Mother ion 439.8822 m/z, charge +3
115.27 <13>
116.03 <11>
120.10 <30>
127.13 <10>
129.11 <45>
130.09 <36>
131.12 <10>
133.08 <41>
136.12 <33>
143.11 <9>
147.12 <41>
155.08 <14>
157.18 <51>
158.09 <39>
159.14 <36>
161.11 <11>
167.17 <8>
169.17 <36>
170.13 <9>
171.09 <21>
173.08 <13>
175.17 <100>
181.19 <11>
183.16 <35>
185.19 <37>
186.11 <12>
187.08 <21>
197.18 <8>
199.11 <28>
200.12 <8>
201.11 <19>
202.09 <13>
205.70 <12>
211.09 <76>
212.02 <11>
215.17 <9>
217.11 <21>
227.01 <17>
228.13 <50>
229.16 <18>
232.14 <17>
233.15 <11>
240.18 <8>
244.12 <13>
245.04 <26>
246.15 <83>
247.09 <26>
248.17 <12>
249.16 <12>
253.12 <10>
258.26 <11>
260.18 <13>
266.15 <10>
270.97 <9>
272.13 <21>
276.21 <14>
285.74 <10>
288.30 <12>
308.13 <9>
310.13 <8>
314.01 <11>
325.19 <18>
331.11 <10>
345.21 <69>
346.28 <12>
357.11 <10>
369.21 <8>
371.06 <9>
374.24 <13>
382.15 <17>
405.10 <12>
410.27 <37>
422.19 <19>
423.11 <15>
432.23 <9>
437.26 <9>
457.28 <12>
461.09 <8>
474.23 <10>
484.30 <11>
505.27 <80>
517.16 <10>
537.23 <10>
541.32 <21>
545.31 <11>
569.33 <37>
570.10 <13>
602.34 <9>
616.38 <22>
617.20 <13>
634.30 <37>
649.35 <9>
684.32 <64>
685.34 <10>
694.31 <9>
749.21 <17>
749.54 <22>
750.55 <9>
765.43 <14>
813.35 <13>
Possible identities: {"ARPLMDEC[Carbamidomethyl]VAR": "99%"}
Mods: carbamidomethylation on C8 | Formula: C53H92N18O17S2 | Calculated mass: 1316.6329 Da | Precursor error: -6.2 ppm | Share of listed intensity explained: 29% | Bond coverage: 8 of 10 | Order taken from the database: A1-R2, L4-M5
Fragment ions:
y1 +R	175.17
y2 +A	246.15
y3 +V	345.21
y4 +C[Carbamidomethyl]	505.27
y5 +E	634.30
b2 +AR	228.13
b3 +P	325.19
b5 +LM	569.33
b6 +D	684.32
b7 +E	813.35
y1-H2O	157.18
b3-NH3	308.13
b6 isotope	685.34

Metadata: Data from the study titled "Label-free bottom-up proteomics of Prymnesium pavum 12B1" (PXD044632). The sample comes from Prymnesium parvum. The sample: strain: 12B1; material: lyophilized cell pellet; extract: tryptic peptides (urea/SDS lysate). Digestion protease: trypsin. Setup: Orbitrap Fusion, HCD. Low-resolution MS/MS; allow 0.5 m/z on fragment masses.